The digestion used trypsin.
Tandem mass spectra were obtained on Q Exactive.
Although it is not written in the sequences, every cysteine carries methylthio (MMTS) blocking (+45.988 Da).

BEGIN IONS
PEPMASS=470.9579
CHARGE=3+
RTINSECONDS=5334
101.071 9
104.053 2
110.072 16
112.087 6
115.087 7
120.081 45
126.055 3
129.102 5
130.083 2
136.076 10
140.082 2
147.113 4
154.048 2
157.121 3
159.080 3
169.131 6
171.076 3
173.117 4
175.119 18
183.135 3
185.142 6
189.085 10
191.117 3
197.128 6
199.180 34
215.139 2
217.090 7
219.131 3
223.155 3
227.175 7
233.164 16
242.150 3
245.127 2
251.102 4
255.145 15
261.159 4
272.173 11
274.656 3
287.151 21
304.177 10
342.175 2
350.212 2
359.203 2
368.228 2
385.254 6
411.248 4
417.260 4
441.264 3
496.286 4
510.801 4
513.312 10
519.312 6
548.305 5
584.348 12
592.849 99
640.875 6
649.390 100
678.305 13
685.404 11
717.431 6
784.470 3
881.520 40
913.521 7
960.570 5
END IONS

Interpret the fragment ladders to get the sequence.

The 3+ precursor at m/z 470.9579 corresponds to a neutral mass of 1409.852 Da.

y ladder as read from the C-terminus, with water plus a proton (19.018) as the base:
y1 175.119: +156.101 = R
y2 272.173: +97.054 = P
y3 385.254: +113.081 = L/I
y4 513.312: +128.058 = Q
y5 584.348: +71.036 = A
y6 685.404: +101.056 = T
y7 784.470: +99.066 = V
y8 881.520: +97.050 = P
Spacing between the final y ion and MH+: 529.34 = an unassigned stretch

Reading, N- to C-terminus: [529.34]PVTAQLPR (unresolved stretches are given as masses). L is written for L/I.

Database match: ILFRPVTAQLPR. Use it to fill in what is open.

529.34 = ILFR (calculated 529.338)
The whole peptide comes to 1409.851 Da, against 1409.852 measured.

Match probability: 99%
Labelled peaks:
  101.071 imm(Q)
  112.087 imm(R-NH3)
  120.081 imm(F)
  175.119 y1
  197.128 internal PV
  199.180 a2
  227.175 b2
  233.164 internal LF-CO
  242.150 internal QL
  255.145 y2-NH3
  261.159 internal LF
  272.173 y2
  304.177 internal FR
  368.228 y3-NH3
  385.254 y3
  417.260 internal LFR
  441.264 y8++
  496.286 y4-NH3
  510.801 y9-NH3++
  513.312 y4
  519.312 y9++
  584.348 y5
  592.849 y10++
  640.875 y11-NH3++
  649.390 y11++
  685.404 y6
  784.470 y7
  881.520 y8